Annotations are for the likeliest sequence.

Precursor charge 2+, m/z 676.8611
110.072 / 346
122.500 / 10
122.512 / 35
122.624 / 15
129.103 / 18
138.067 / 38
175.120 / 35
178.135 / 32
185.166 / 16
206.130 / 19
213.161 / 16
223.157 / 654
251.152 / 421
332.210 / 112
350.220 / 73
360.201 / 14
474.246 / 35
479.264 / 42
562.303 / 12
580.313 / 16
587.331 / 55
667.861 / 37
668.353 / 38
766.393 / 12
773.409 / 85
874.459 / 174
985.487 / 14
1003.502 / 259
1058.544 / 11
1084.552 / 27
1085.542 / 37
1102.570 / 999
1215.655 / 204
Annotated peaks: 1102.570 [y9], 223.157 [a2], 251.152 [b2], 110.072 [H immonium], 1003.502 [y8], 1215.655 [y10], 874.459 [y7], 332.210 [b3-H2O], 773.409 [y6], 350.220 [b3], 587.331 [y5], 479.264 [b4], 668.353 [precursor-NH3²⁺], 667.861 [precursor-H2O²⁺], 1085.542 [y9-NH3], 474.246 [y4], 175.120 [y1], 1084.552 [y9-H2O], 185.166 [internal IV-CO], 580.313 [b5], 213.161 [internal IV], 360.201 [y3], 985.487 [y8-H2O], 766.393 [b6], 562.303 [b5-H2O]
Interpretation: HIVETWLNNAR
Estimated confidence: confident, 99%
Species: Acididesulfobacillus acetoxydans
Measured neutral mass: 1351.708 Da
Order taken from the database: N9-A10

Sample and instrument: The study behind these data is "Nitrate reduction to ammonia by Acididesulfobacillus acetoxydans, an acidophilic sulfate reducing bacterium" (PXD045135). Biological source: Acididesulfobacillus acetoxydans. The protease used was trypsin. The spectra come from Orbitrap Exploris 480, and fragmentation was by HCD.